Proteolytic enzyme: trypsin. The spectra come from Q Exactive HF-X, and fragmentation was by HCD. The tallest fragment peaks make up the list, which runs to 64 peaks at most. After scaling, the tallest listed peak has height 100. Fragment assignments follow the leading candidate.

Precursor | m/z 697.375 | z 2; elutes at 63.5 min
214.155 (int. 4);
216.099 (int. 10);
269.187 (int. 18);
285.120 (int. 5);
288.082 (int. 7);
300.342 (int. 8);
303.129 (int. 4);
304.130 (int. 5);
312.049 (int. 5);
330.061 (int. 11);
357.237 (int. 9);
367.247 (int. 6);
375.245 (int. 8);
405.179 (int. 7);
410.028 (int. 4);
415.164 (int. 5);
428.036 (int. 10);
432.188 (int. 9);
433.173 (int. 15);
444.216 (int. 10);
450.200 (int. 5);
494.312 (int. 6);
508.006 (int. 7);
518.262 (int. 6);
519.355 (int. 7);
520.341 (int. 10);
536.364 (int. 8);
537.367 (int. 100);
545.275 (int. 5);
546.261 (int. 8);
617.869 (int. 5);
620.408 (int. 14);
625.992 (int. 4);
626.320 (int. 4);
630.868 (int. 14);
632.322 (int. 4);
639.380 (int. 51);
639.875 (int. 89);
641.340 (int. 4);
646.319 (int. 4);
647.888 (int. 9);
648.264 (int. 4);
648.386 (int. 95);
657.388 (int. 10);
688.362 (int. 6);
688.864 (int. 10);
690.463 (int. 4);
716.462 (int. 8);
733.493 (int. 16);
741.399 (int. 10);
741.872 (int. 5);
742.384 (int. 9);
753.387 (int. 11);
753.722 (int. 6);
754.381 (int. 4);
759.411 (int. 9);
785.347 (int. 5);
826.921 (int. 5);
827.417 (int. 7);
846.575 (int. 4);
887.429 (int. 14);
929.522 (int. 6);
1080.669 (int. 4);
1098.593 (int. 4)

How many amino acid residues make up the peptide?
11 residues.

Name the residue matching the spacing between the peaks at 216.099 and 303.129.
The spacing comes out at 87.030. That corresponds to serine (S), residue mass 87.032.

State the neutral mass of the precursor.
Computed: 1392.735 Da. Method: (m/z − 1.00728) × 2.

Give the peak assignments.
537.367 [y4]; 216.099 [b2]; 303.129 [b3]; 450.200 [b4]; 519.355 [y4-18]; 520.341 [y4-17]; 620.408 [y5-98]; 733.493 [y6-98]; 367.247 [y6-98(2+)]; 846.575 [y7-98]; 1080.669 [y9-98]; 285.120 [b3-18]; 432.188 [b4-18]; 433.173 [b4-17]; 545.275 [b5-18]; 546.261 [b5-17]; 759.411 [b7-98]; 648.386 [precursor-98(2+)]; 688.362 [precursor-18(2+)]; 688.864 [precursor-17(2+)]; 357.237 [internal-PPR[Label:13C(6)]]

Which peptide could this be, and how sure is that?
QSSFILT[Phospho]PPR[Label:13C(6)]R[Label:13C(6)]
Confidence: confident

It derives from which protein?
Centromere protein L (CENPL, Q8N0S6), residues 37 to 47.

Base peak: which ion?
The ion observed at m/z 537.367 is y4. It represents the last 4 residues (PPRR), charge 1+.